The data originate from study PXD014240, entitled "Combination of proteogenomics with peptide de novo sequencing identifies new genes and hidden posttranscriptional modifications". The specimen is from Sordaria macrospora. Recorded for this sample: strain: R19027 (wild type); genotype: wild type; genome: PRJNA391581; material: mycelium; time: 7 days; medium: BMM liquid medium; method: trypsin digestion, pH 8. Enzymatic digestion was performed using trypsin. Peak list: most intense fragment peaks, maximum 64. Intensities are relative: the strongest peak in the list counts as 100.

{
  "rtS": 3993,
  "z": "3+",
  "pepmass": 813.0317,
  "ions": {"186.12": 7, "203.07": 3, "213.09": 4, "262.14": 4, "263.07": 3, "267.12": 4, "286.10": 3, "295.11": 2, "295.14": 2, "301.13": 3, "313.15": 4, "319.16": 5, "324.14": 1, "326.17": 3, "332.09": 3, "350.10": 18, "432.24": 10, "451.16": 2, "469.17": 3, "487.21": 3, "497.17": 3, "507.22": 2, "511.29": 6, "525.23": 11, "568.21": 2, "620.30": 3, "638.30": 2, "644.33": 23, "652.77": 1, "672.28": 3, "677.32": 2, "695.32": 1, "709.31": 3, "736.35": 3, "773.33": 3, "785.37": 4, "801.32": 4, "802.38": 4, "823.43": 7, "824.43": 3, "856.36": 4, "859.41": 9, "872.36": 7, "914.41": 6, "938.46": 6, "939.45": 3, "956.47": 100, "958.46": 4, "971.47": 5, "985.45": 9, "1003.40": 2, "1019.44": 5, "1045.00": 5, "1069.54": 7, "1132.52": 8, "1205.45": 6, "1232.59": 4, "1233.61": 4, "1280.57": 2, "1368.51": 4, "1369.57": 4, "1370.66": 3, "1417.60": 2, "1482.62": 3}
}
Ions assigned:
186.12	int(GK)
203.07	b2
213.09	int(PD)
262.14	y2
263.07	int(DM(+15.99))
267.12	int(M(+15.99)F-28)
286.10	b3-64
295.11	int(M(+15.99)F)
301.13	int(HY)
313.15	int(PGGT)
319.16	y3
324.14	int(WH)
326.17	int(PDL)
332.09	b3-18
350.10	b3
432.24	y4
469.17	a4
487.21	int(WHY)
497.17	b4
511.29	int(PDLGK)
525.23	int(PGGTPD)
568.21	b5
644.33	y6
785.37	y8-17
859.41	y9
938.46	y10-18
939.45	y10-17
956.47	y10
1069.54	y11
1205.45	b10
1368.51	b11
Rank 1: SDM(+15.99)FAENAWHYIPGGTPDLGKD, 99%
Precursor error: +1.7 ppm; Share of listed intensity explained: 69%; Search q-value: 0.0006; Termini: one end was not made by the enzyme; Residues whose order the peaks leave open: S1-D2, E6-H10, G14-T16, P17-D18, K21-D22